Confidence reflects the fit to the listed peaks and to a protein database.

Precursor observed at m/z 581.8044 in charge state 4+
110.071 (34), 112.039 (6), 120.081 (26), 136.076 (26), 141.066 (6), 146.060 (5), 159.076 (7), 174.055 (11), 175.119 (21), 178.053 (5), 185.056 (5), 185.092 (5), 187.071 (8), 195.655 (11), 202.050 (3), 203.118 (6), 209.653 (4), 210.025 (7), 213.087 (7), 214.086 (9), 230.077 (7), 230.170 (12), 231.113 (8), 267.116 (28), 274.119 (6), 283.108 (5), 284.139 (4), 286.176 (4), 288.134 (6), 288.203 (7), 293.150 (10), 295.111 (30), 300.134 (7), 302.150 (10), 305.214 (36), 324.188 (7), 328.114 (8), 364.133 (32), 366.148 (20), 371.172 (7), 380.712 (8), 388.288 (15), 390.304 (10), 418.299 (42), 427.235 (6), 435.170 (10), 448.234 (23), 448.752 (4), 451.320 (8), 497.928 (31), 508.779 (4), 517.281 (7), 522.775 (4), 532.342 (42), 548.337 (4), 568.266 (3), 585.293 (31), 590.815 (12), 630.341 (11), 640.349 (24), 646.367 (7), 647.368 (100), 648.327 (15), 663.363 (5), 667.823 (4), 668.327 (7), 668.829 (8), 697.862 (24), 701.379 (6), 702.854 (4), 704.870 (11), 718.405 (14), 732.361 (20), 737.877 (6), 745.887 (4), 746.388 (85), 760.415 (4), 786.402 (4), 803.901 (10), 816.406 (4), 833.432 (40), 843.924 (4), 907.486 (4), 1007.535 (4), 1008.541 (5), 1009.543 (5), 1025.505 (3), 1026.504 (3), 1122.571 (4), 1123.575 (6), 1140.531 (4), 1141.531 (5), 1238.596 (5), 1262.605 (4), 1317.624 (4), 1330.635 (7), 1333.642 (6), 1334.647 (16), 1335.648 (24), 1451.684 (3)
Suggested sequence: [TMTpro]-LNDADPDDK[TMTpro]FHC[Carbamidomethyl]LR (confident, 99%)
Modifications: a TMTpro tag on the N-terminus, a TMTpro tag on K9 and carbamidomethylation on C12; Calculated mass: 2323.1876 Da; Mass error: +0.4 ppm; Bond coverage: 12 of 13; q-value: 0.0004; Precursor neutral mass: 2323.188 Da; Residues the ladder does not order: D8-K9
Annotated peaks:
110.071,imm H
120.081,imm F
159.076,internal-DA-CO
175.119,y1+
185.092,internal-DP-CO
187.071,internal-DA
213.087,internal-DP
230.077,internal-ND
288.203,y2+
293.150,y4++
305.214,whole tag
328.114,internal-DPD
390.304,a1+
418.299,b1+
427.235,y7+++
448.234,y3+
497.928,y9+++
532.342,b2+
548.337,internal-DK[TMTpro]
568.266,y4-NH3+
585.293,y4+
630.341,b3-NH3+
640.349,y7++
647.368,b3+
663.363,internal-DDK[TMTpro]
697.862,y8++
701.379,b4-NH3+
718.405,b4+
732.361,y5+
737.877,y9-NH3++
746.388,y9++
760.415,internal-PDDK[TMTpro]
803.901,y10++
816.406,b5-NH3+
833.432,b5+
907.486,internal-PDDK[TMTpro]F

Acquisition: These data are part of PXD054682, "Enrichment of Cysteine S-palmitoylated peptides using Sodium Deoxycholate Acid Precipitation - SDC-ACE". The study covers Acyrthosiphon pisum and Mus musculus. Protease for the digest: trypsin. The fragmentation method was HCD.